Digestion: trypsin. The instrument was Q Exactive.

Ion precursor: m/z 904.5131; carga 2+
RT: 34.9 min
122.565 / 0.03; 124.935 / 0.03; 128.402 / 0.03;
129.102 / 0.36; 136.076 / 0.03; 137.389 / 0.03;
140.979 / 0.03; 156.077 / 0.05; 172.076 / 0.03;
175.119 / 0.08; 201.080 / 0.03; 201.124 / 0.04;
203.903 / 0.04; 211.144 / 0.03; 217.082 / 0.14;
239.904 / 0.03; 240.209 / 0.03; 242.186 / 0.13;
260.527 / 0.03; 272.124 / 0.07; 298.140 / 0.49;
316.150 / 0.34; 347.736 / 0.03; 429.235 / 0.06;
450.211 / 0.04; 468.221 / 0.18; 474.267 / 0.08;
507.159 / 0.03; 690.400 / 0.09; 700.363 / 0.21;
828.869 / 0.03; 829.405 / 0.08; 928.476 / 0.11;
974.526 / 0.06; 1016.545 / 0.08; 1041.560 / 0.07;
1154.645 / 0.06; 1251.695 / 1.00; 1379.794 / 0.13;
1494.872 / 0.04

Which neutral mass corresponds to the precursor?
1807.012 Da; that is (m/z − 1.00728) times 2.

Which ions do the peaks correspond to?
175.119 = y1 +R, 474.267 = y4 +GIE, 700.363 = y6 +PE, 829.405 = y7 +E, 928.476 = y8 +V, 1041.560 = y9 +L, 1154.645 = y10 +L, 1251.695 = y11 +P, 1379.794 = y12 +K, 690.400 = y12++, 217.082 = b2 +DT, 316.150 = b3 +V, 429.235 = b4 +I, 298.140 = b3-H2O, 201.124 = int TV, 211.144 = int PL, 242.186 = int IK

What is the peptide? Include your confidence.
DTVIKPLLVEPEGIER (confident, 99%)

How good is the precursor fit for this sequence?
theoretical_mz=904.5118; error=+1.4 ppm.

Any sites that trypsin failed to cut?
No, none.

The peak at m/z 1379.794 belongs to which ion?
m/z 1379.794: y12, the last 12 residues (KPLLVEPEGIER), charge 1+.

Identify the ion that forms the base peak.
Peak m/z 1251.695 -> y11: the last 11 residues (PLLVEPEGIER), charge 1+.